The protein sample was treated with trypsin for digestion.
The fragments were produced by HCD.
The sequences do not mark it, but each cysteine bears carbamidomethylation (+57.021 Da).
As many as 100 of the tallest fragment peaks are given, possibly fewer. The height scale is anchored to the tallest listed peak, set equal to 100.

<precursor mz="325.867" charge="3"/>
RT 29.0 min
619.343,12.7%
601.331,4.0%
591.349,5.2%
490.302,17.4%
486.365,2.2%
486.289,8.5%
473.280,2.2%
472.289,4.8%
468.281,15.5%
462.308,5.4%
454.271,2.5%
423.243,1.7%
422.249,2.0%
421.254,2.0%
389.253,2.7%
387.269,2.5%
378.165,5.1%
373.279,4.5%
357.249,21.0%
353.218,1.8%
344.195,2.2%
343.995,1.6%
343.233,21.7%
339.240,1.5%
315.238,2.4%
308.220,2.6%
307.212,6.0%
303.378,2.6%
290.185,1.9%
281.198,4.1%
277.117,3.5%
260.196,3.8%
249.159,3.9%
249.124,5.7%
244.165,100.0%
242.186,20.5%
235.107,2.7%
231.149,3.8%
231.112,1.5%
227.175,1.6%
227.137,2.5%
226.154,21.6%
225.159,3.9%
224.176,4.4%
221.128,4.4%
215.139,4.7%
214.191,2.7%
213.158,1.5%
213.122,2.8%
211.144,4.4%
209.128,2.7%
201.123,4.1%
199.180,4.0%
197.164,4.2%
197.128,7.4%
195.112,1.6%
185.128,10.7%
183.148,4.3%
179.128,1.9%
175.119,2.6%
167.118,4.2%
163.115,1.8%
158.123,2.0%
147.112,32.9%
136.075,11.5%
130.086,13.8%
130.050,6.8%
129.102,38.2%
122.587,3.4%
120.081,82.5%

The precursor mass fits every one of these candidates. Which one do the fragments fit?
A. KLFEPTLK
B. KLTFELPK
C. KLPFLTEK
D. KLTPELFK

Choose B, KLTFELPK. How many b and y ions match? 4 for A, 10 for B, 3 for C and 3 for D.

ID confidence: confident
Annotation:
m/z 120.081: Imm-F
m/z 122.587: y2²⁺
m/z 129.102: y1-H2O
m/z 130.086: y1-NH3
m/z 147.112: y1
m/z 163.115: b3-H2O²⁺
m/z 179.128: y3²⁺
m/z 183.148: int. LP-CO
m/z 197.128: int. LT-H2O
m/z 211.144: int. LP
m/z 214.191: a2
m/z 215.139: int. LT
m/z 221.128: int. TF-CO
m/z 224.176: b2-H2O
m/z 225.159: b2-NH3
m/z 226.154: y2-H2O
m/z 227.137: y2-NH3
m/z 231.112: int. TF-H2O
m/z 242.186: b2
m/z 244.165: y2
m/z 249.124: int. TF
m/z 277.117: int. FE
m/z 315.238: a3
m/z 339.240: y3-H2O
m/z 343.233: b3
m/z 357.249: y3
m/z 378.165: int. TFE
m/z 462.308: a4
m/z 468.281: y4-H2O
m/z 472.289: b4-H2O
m/z 473.280: b4-NH3
m/z 486.289: y4
m/z 490.302: b4
m/z 591.349: a5
m/z 601.331: b5-H2O
m/z 619.343: b5